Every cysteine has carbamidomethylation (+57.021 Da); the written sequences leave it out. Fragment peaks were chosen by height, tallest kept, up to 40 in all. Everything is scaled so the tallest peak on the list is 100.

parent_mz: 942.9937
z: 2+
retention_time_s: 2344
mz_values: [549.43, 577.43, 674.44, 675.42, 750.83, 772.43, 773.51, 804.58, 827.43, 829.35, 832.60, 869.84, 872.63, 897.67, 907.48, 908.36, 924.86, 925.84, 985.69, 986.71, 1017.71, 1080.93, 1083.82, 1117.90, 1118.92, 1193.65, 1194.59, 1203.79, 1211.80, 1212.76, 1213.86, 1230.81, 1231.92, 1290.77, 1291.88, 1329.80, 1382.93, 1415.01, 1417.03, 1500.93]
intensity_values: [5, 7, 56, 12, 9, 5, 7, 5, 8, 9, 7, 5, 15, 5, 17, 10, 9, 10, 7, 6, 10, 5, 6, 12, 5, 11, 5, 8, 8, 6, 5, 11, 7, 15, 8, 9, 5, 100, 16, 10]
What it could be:
- NTNLLVFNHTIDNELK | probable, 90%
Chemical formula: C83H133N23O27
Monoisotopic mass: 1883.9741 Da
Matched intensity: 8%
Bonds covered: 4 of 15
Observed mass: 1883.973 Da
Peak annotations: 832.60 = y7, 1230.81 = y10, 1231.92 = y10 13C, 1329.80 = y11, 1382.93 = b12

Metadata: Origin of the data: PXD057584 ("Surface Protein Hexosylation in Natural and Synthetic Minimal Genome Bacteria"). Species in the dataset: Mycoplasmoides genitalium G37 and Mycoplasma mycoides subsp. capri str. GM12. Recorded for this sample: strain: JCVI-Syn3A; material: membrane-enriched cell fraction; genotype: synthetic minimal genome; medium: SP4 medium with 3 mg/mL maltose; time: stationary phase; extract: trypsin/Lys-C digest, C18 cleanup. Digestion protease: trypsin. The mass spectrometer used for acquisition was LTQ Orbitrap Velos Pro. Fragments were measured at unit resolution, so match them within 0.5 m/z.